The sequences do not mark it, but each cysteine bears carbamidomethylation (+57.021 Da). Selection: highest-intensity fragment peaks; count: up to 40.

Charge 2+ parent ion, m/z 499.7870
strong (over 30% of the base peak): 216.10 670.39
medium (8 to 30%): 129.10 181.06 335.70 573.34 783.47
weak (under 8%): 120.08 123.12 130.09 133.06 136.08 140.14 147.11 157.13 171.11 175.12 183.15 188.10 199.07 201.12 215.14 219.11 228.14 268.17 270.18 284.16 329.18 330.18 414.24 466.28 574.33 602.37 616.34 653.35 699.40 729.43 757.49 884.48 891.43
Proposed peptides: {"SQLPGIVER": "65%"}
Neutral mass: 997.559 Da
Assigned peaks:
- 175.12: y_1
- 670.39: y_6
- 335.70: y_6++
- 783.47: y_7
- 216.10: b_2
- 329.18: b_3
- 199.07: b_2-NH3
- 188.10: a_2
- 171.11: GI internal
- 268.17: LPG internal
- 270.18: GIV internal

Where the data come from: Digestion protease: trypsin. Mass spectrometer: LTQ Orbitrap Elite. Fragmentation method: HCD.